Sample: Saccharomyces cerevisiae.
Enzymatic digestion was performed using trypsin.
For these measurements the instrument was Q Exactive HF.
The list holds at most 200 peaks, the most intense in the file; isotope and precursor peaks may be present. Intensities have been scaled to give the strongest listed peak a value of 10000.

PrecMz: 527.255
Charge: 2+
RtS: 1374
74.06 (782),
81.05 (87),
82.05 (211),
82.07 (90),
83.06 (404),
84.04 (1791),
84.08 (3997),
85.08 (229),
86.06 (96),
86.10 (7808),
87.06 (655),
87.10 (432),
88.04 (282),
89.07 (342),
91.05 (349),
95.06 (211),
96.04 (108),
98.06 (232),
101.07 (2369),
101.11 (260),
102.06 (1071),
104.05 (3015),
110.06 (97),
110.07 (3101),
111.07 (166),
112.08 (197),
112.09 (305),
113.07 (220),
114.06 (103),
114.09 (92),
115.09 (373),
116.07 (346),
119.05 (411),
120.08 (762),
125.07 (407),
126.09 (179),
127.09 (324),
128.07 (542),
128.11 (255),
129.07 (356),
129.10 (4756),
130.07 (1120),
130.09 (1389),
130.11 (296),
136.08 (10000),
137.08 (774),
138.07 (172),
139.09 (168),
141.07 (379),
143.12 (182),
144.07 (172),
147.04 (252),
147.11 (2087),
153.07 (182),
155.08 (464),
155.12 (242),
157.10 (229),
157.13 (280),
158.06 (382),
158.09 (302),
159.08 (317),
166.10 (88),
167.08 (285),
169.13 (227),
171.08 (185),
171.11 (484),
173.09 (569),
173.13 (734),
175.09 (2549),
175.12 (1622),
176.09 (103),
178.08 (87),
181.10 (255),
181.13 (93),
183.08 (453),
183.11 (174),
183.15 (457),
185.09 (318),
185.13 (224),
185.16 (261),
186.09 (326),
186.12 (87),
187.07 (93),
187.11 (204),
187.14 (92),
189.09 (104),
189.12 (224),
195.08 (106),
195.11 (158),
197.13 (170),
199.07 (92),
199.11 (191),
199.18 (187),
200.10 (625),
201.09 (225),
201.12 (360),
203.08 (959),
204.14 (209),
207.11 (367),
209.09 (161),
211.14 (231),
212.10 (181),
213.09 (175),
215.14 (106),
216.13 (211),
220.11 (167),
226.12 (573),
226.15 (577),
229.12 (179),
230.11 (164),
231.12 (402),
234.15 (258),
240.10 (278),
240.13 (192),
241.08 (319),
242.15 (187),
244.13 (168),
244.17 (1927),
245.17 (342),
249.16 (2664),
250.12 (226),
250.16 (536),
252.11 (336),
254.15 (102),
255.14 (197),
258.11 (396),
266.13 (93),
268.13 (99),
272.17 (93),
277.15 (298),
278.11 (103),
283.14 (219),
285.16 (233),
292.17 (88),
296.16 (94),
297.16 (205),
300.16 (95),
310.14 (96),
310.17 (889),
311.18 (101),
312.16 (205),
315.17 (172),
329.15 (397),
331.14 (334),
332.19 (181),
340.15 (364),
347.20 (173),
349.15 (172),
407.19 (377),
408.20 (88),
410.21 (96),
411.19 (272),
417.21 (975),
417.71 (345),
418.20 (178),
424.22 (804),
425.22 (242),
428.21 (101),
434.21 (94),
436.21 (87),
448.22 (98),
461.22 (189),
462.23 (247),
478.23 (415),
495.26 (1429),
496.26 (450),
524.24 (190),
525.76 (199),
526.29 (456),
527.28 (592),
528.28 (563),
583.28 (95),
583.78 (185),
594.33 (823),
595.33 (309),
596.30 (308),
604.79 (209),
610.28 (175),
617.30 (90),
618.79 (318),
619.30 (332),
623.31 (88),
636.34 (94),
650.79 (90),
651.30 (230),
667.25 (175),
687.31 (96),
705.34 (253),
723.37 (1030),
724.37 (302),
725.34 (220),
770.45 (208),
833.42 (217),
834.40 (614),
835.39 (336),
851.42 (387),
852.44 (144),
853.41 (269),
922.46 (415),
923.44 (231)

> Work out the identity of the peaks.
147.11 = y1 +K, 310.17 = y2 +Y, 424.22 = y3 +N, 495.26 = y4 +A, 594.33 = y5 +V, 723.37 = y6 +E, 851.42 = y7 +Q, 922.46 = y8 +A, 203.08 = b2 +MA, 331.14 = b3 +Q, 129.10 = y1-H2O, 130.09 = y1-NH3, 292.17 = y2-H2O, 407.19 = y3-NH3, 478.23 = y4-NH3, 833.42 = y7-H2O, 834.40 = y7-NH3, 417.21 = y7-H2O^2+, 175.09 = a2, 285.16 = VAN internal, 300.16 = EVA internal, 329.15 = AQE internal, 349.15 = ANY internal, 428.21 = AQEV internal, 448.22 = VANY internal, 84.04 = immonium E-H2O, 84.08 = immonium K-NH3, 87.06 = immonium N, 101.07 = immonium Q, 101.11 = immonium K, 102.06 = immonium E, 104.05 = immonium M, 136.08 = immonium Y, 85.08 = immonium K-NH3 isotope, 130.11 = y1-H2O isotope, 137.08 = immonium Y isotope, 176.09 = a2 isotope, 311.18 = y2 isotope, 408.20 = y3-NH3 isotope, 417.71 = y7-H2O^2+ isotope, 425.22 = y3 isotope, 496.26 = y4 isotope, 724.37 = y6 isotope

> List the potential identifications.
MAQEVANYK
Reliability: confident, 99%
Next best: none

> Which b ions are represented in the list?
b2 and b3.

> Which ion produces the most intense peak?
What appears at m/z 136.08 is immonium Y, namely the immonium ion of tyrosine.

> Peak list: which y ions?
y1, y2, y3, y4, y5, y6, y7 and y8.

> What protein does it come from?
HMG2-induced ER-remodeling protein 1 (HER1, Q12276), residues 403 to 411.